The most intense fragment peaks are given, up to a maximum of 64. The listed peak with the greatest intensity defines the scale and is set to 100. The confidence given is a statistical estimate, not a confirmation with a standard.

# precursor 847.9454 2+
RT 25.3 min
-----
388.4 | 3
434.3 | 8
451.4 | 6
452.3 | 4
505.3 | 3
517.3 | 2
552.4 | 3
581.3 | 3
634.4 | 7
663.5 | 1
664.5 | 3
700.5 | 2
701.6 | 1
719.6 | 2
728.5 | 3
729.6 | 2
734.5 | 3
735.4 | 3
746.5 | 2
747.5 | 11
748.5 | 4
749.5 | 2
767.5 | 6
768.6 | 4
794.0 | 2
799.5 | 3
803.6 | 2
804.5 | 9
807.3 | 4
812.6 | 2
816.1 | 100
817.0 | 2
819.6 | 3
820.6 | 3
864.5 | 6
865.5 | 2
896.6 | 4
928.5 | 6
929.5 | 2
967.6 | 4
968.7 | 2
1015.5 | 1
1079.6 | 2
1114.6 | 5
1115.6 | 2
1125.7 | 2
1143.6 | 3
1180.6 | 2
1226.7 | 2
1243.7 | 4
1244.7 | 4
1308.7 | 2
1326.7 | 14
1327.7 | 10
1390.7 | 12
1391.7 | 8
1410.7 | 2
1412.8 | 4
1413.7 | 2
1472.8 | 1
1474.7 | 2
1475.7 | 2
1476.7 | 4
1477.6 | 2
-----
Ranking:
  [iTRAQ8plex]-M[Oxidation]EFAESQTK[iTRAQ8plex] (0.99)
Modifications: an iTRAQ 8-plex tag on the N-terminus, oxidation on M1 and an iTRAQ 8-plex tag on K9 | Elemental formula: C59[13C]14H119N17[15N]2O24S | Mass error: -2.6 ppm | Bond coverage: 7 of 8 | Order not shown by the fragments: S6-Q7
Annotated peaks: 434.3 y1-NH3+, 767.5 y4+, 928.5 b5+, 451.4 y1+, 1114.6 y7+, 1243.7 y8+, 967.6 y6+, 896.6 y5+, 768.6 y4+ M+1, 452.3 b1+, 799.5 b4+, 728.5 b3+, 1143.6 b7+, 581.3 b2+, 552.4 y2+, 929.5 b5+ M+1, 968.7 y6+ M+1

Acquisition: Material from Rattus rattus was analysed. The protease here was trypsin. MS instrument: LTQ Orbitrap Velos | fragmentation: CID. Low-resolution MS/MS; allow 0.5 m/z on fragment masses.